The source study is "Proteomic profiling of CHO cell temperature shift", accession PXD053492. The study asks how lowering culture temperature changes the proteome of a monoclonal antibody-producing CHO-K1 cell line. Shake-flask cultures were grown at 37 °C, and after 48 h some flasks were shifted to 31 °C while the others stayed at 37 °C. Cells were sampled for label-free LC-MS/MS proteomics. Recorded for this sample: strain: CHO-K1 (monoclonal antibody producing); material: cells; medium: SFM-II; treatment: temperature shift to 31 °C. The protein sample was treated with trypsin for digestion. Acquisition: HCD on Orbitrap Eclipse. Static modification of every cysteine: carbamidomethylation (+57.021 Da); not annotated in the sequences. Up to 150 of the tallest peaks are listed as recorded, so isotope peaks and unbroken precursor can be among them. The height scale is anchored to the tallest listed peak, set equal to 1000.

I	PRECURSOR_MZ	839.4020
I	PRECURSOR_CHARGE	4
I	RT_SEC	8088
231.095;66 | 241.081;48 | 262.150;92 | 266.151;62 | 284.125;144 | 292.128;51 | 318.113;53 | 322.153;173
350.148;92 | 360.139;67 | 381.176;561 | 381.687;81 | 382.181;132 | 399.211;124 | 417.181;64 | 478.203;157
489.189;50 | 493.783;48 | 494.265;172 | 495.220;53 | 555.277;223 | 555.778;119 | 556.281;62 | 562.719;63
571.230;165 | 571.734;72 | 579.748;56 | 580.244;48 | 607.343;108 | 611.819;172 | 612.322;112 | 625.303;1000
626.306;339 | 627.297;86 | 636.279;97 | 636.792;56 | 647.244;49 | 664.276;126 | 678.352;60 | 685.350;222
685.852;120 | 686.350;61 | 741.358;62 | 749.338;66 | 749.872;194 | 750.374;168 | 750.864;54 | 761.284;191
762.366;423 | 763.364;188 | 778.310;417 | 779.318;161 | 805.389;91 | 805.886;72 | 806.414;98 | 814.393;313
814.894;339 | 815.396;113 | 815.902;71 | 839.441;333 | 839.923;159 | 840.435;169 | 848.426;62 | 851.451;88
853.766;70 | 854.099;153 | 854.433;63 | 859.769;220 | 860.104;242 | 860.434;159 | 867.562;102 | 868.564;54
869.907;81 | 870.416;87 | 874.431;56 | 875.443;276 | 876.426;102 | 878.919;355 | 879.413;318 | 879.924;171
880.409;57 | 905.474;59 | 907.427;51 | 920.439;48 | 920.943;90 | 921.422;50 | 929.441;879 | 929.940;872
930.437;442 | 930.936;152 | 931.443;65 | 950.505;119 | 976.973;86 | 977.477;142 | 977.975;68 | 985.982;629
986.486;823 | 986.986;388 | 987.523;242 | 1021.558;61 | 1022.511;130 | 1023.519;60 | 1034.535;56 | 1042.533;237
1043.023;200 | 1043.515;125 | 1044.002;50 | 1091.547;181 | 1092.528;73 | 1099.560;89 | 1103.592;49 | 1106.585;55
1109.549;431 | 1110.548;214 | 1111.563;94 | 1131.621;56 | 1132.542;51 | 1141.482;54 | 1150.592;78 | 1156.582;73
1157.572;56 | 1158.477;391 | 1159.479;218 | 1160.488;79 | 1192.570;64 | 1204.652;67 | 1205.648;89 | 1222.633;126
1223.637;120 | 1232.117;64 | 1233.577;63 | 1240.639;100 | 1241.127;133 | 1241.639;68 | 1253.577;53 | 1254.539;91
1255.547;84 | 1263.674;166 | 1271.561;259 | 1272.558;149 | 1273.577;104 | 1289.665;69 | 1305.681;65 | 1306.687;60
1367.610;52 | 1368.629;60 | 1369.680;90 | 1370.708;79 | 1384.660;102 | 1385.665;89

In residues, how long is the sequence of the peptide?
28 residues.

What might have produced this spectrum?
WYQADNPPADLLLTEEEFLSFLHPEHSR [confident]

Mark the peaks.
int TE at 231.095 | y2 at 262.150 | int PPA at 266.151 | int PAD at 284.125 | int YQ at 292.128 | a2 at 322.153 | b2 at 350.148 | int TEE at 360.139 | int PPAD at 381.176 | y6(2+) at 381.687 | int PPAD M+1 at 382.181 | y3 at 399.211 | b3 at 478.203 | y9(2+) at 555.277 | y9(2+) M+1 at 555.778 | y9(2+) M+2 at 556.281 | int PPADLL at 607.343 | y10(2+) at 611.819 | y10(2+) M+1 at 612.322 | y5 at 625.303 | y5 M+1 at 626.306 | a5 at 636.279 | b5-NH3 at 647.244 | b5 at 664.276 | y11(2+) at 685.350 | y11(2+) M+1 at 685.852 | y11(2+) M+2 at 686.350 | y12-NH3(2+) at 741.358 | y12(2+) at 749.872 | y12(2+) M+1 at 750.374 | b6-NH3 at 761.284 | y6 at 762.366 | y6 M+1 at 763.364 | b6 at 778.310 | b6 M+1 at 779.318 | y13-H2O(2+) at 805.389 | y13-H2O(2+) M+1 at 805.886 | y13(2+) at 814.393 | y13(2+) M+1 at 814.894 | y13(2+) M+2 at 815.396 | y13(2+) M+3 at 815.902 | y22(3+) at 859.769 | y22(3+) M+1 at 860.104 | y22(3+) M+2 at 860.434 | y14-H2O(2+) at 869.907 | y14-H2O(2+) M+1 at 870.416 | y7 at 875.443 | y14(2+) at 878.919 | y14(2+) M+1 at 879.413 | y15-H2O(2+) at 920.439 | y15-NH3(2+) at 920.943 | y15(2+) at 929.441 | y15(2+) M+1 at 929.940 | y15(2+) M+2 at 930.437 | y15(2+) M+3 at 930.936 | y16-H2O(2+) at 976.973 | y16-NH3(2+) at 977.477 | y16-NH3(2+) M+1 at 977.975 | y16(2+) at 985.982 | y16(2+) M+1 at 986.486 | y16(2+) M+2 at 986.986 | y8 at 1022.511 | y8 M+1 at 1023.519 | y17(2+) at 1042.533 | y9-H2O at 1091.547 | y9-NH3 at 1092.528 | y9 at 1109.549 | y9 M+1 at 1110.548 | y19(2+) at 1156.582 | b10 at 1158.477 | b10 M+1 at 1159.479 | b10 M+2 at 1160.488 | y10 at 1222.633 | y10 M+1 at 1223.637 | y21-NH3(2+) at 1232.117 | y21(2+) at 1240.639 | b11-H2O at 1253.577 | b11-NH3 at 1254.539 | b11-NH3 M+1 at 1255.547 | b11 at 1271.561 | b11 M+1 at 1272.558 | b12-NH3 at 1367.610 | y11 at 1369.680 | b12 at 1384.660 | b12 M+1 at 1385.665

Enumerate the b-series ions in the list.
b2, b3, b5, b6, b10, b11 and b12.

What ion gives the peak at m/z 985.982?
What appears at m/z 985.982 is y16(2+), namely the last 16 residues (LTEEEFLSFLHPEHSR), charge 2+.

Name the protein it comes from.
45 kDa calcium-binding protein (H671_2g6108, A0A061IKQ5), residues 236 to 263; the same sequence is also encoded elsewhere (other genes: 2).